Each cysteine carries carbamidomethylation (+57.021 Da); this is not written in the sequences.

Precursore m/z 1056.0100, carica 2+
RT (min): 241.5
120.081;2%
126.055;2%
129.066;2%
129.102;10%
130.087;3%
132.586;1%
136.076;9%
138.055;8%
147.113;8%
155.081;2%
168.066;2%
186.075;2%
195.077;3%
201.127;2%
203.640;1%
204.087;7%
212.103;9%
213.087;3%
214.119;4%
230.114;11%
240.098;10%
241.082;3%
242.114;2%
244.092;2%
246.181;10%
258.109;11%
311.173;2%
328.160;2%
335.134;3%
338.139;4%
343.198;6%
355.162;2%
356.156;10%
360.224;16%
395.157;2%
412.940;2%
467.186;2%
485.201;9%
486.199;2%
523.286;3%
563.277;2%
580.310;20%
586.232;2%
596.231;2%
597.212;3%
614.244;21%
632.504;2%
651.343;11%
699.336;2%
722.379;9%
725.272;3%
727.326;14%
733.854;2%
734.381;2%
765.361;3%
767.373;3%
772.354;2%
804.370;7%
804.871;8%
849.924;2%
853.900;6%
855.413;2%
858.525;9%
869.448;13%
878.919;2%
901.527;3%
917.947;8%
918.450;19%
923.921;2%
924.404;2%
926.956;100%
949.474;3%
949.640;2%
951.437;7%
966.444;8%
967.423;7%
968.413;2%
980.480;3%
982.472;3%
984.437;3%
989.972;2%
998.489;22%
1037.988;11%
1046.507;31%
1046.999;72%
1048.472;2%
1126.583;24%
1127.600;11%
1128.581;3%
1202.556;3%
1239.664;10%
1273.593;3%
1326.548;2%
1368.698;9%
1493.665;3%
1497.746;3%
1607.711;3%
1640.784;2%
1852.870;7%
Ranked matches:
1. QEPGSNEEIKEFAAGYNVK via the M+1 peak (90%)
PTMs: none; Elemental formula: C92H140N24O33; Calculated mass: 2109.0015 Da; From protein: Phospholipid hydroperoxide glutathione peroxidase GPX4 (GPX4, P36969); Location: 108-126
Explained peaks: y17^2+ (926.96) | prec-17^2+ (1047.00) | prec-18^2+ (1046.51) | y10 (1126.58) | y9 (998.49) | PGSNEE internal (614.24) | y5 (580.31) | y17-17^2+ (918.45) | y3 (360.22) | y8 (869.45) | b2 (258.11) | a2 (230.11) | y6 (651.34) | y1-18 (129.10) | PGSN internal (356.16) | b2-18 (240.10) | y2 (246.18) | y11 (1239.66) | y7 (722.38) | immonium Y (136.08) | PGSNE internal (485.20) | y12 (1368.70) | y17-18^2+ (917.95) | y1 (147.11) | y3-17 (343.20) | NV internal (214.12) | b3-17 (338.14) | y9-18 (980.48) | b7-17 (725.27) | b18^2+ (982.47) | b2-17 (241.08) | GYN internal (335.13) | b9 (984.44) | y4 (523.29) | y13 (1497.75) | y1-17 (130.09) | b17-18^2+ (923.92) | immonium F (120.08) | y5-17 (563.28) | PGS internal (242.11) | b17-17^2+ (924.40) | y15^2+ (849.92) | PG internal (155.08) | b4-17 (395.16) | b6-17 (596.23) | AG internal (129.07) | b3 (355.16) | NE internal (244.09)

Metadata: The biological material was derived from Homo sapiens. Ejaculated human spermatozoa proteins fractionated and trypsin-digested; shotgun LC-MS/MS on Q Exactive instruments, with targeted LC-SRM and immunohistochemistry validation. Recorded for this sample: material: ejaculated spermatozoa. For digestion, trypsin was used. The fragments were produced by HCD.